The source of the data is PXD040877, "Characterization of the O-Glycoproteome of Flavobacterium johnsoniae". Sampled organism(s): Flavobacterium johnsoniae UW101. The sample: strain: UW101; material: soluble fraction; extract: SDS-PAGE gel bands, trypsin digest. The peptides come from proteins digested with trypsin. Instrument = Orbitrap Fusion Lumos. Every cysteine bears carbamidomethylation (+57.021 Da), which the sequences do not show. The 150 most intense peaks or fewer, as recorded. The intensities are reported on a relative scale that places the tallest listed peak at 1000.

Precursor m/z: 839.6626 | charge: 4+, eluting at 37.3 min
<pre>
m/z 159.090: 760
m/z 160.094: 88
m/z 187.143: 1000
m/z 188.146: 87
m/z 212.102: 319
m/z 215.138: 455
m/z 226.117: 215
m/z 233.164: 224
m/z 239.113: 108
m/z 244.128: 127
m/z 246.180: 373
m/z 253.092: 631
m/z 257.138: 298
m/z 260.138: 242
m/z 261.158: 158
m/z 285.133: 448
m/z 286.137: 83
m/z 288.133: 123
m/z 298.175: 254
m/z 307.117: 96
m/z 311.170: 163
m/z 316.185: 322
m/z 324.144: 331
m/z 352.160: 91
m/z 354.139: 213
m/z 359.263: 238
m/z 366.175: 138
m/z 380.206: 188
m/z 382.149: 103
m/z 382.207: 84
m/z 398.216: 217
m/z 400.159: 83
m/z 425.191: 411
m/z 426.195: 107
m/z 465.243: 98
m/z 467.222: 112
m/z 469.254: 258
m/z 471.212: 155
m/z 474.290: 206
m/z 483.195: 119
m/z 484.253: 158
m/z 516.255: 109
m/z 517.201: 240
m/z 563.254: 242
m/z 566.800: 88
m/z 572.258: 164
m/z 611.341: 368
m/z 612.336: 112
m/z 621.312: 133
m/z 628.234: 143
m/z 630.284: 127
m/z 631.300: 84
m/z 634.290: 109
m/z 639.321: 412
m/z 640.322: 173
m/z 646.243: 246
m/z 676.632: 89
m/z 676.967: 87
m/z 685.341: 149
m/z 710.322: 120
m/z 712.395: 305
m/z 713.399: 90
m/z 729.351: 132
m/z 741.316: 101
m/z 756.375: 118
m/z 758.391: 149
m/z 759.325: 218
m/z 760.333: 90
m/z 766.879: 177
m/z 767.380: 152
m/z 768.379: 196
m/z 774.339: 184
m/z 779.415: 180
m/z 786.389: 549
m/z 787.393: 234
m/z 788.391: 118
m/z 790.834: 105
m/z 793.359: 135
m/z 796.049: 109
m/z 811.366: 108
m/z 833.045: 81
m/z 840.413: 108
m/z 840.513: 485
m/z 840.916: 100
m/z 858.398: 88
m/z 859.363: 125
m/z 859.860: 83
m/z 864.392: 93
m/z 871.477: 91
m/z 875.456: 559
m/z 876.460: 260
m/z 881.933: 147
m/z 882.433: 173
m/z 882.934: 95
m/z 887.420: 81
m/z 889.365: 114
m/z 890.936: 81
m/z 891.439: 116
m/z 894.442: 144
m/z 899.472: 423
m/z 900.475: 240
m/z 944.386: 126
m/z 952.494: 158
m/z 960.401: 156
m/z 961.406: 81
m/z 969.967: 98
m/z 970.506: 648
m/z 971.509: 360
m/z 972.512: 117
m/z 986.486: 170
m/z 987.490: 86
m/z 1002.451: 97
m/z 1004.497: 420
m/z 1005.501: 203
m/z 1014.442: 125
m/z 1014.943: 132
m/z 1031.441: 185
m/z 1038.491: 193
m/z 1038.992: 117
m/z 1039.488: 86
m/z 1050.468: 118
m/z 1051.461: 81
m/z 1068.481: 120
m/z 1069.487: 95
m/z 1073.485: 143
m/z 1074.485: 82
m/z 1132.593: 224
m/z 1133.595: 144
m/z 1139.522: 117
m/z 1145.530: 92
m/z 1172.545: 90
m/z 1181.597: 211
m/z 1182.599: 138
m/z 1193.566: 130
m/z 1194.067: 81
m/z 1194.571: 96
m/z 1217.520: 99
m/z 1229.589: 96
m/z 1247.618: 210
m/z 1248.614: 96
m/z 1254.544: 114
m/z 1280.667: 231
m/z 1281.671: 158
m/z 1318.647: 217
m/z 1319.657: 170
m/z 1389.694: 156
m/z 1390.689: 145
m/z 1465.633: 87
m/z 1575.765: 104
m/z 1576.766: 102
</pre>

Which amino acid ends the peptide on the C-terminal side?
K, lysine.

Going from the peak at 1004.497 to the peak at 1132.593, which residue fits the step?
The residue matching the gap of 128.096 is lysine (K), residue mass 128.095.

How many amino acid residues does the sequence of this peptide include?
Length: 28 residues.

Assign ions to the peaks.
246.180 y2 +VK
359.263 y3 +I
474.290 y4 +D
611.341 y5 +H
712.395 y6 +T
875.456 y7 +Y
1004.497 y8 +E
1132.593 y9 +K
566.800 y9 2+
1247.618 y10 +D
1318.647 y11 +A
1389.694 y12 +A
1575.765 y13 +W
969.967 y16 2+ +DFT
1038.491 y17 2+ +H
1193.566 y20 2+ +PNV
796.049 y20 3+
215.138 b2 +TL
316.185 b3 +T
639.321 b5 +WH
786.389 b6 +F
899.472 b7 +I
970.506 b8 +A
1181.597 b10 +PN
1280.667 b11 +V
766.879 b13 2+ +HD
890.936 b15 2+ +FT
986.486 y8-H2O
298.175 b3-H2O
484.253 b4-H2O
621.312 b5-H2O
768.379 b6-H2O
952.494 b8-H2O
881.933 b15-H2O 2+
882.433 b15-NH3 2+
187.143 a2
758.391 a6
871.477 a7
212.102 PN internal
233.164 FI-CO internal
239.113 TH internal
244.128 DK internal
253.092 HD internal
257.138 HF-CO internal
260.138 TW-CO internal
261.158 FI internal
285.133 HF internal
288.133 TW internal
311.170 PNV internal
324.144 WH internal
352.160 VHD internal
354.139 THD internal
366.175 HDI internal
382.207 APNV internal
398.216 HFI internal
400.159 HDF internal
425.191 TWH internal
465.243 HDIV internal
467.222 THDI internal
469.254 HFIA internal
471.212 WHF internal
517.201 YTHD internal
563.254 PNVHD internal
572.258 TWHF internal
710.322 PNVHDF internal
159.090 immonium W
160.094 immonium W isotope
188.146 a2 isotope
286.137 HF internal isotope
426.195 TWH internal isotope
640.322 b5 isotope
713.399 y6 isotope
767.380 b13 2+ isotope
787.393 b6 isotope
788.391 b6 2nd isotope
876.460 y7 isotope
882.934 b15-NH3 2+ isotope
891.439 b15 2+ isotope
900.475 b7 isotope
971.509 b8 isotope
972.512 b8 2nd isotope
987.490 y8-H2O isotope
1005.501 y8 isotope
1038.992 y17 2+ isotope
1039.488 y17 2+ 2nd isotope
1133.595 y9 isotope
1182.599 b10 isotope
1194.067 y20 2+ isotope
1194.571 y20 2+ 2nd isotope
1248.614 y10 isotope
1281.671 b11 isotope
1319.657 y11 isotope
1390.689 y12 isotope
1576.766 y13 isotope

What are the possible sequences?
{"TLTWHFIAPNVHDFTWAADKEYTHDIVK": "near certain, 99%"}

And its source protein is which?
Peptidase family M1, membrane alanine aminopeptidase (Fjoh_1191, A5FKP8), residues 273 to 300.

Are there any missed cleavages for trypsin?
Count: 1. Location: after K20.

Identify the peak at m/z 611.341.
m/z 611.341 is assigned as y5, that is, the last 5 residues (HDIVK), charge 1+.